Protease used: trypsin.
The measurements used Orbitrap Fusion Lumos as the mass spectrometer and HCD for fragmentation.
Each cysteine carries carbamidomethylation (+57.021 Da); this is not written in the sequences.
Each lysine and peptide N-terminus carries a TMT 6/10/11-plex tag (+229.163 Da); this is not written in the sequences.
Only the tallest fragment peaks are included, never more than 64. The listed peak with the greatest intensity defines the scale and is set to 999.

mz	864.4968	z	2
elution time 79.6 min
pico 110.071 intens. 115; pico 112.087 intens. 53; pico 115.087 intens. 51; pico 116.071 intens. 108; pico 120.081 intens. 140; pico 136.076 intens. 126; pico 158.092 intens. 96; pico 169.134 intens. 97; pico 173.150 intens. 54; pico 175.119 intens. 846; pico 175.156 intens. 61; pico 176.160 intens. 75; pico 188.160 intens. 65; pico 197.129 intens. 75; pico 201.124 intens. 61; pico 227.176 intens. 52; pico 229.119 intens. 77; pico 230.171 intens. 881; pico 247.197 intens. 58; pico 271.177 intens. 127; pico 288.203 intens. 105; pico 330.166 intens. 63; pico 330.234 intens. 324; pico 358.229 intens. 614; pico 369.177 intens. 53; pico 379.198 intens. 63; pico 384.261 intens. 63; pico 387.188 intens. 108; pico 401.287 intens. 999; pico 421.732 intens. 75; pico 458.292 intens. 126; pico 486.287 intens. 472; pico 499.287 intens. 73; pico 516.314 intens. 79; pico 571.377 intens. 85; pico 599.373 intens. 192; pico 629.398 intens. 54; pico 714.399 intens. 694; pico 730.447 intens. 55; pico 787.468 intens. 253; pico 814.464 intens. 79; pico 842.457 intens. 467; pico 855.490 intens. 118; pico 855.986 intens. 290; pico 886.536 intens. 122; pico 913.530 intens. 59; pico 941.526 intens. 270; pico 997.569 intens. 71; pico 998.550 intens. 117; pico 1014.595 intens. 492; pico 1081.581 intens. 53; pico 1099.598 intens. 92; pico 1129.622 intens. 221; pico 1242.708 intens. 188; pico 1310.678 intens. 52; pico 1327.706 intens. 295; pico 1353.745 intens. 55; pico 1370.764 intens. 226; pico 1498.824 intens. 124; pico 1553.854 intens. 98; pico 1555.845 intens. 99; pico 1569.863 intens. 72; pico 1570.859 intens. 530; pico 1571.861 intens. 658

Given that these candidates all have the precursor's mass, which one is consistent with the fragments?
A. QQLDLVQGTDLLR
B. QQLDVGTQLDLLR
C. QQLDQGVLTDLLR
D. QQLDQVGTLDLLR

D, namely QQLDQVGTLDLLR. The matched b and y ions number 14 for A, 16 for B, 18 for C and 21 for D.

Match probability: 99%
Peaks accounted for:
175.119,y1 +R
288.203,y2 +L
401.287,y3 +L
516.314,y4 +D
629.398,y5 +L
730.447,y6 +T
787.468,y7 +G
886.536,y8 +V
1014.595,y9 +Q
1129.622,y10 +D
1242.708,y11 +L
1370.764,y12 +Q
358.229,b1 +Q
486.287,b2 +Q
599.373,b3 +L
714.399,b4 +D
842.457,b5 +Q
941.526,b6 +V
998.550,b7 +G
1099.598,b8 +T
1327.706,b10 +LD
158.092,y1-NH3
271.177,y2-NH3
384.261,y3-NH3
499.287,y4-NH3
997.569,y9-NH3
1353.745,y12-NH3
1081.581,b8-H2O
1310.678,b10-NH3
330.234,a1
458.292,a2
571.377,a3
814.464,a5
913.530,a6
855.490,p-H2O^2
855.986,p-NH3^2
201.124,int LD-CO
227.176,int LL
229.119,int LD
330.166,int TLD
387.188,int GTLD
112.087,imm(R-NH3)
230.171,cleaved tag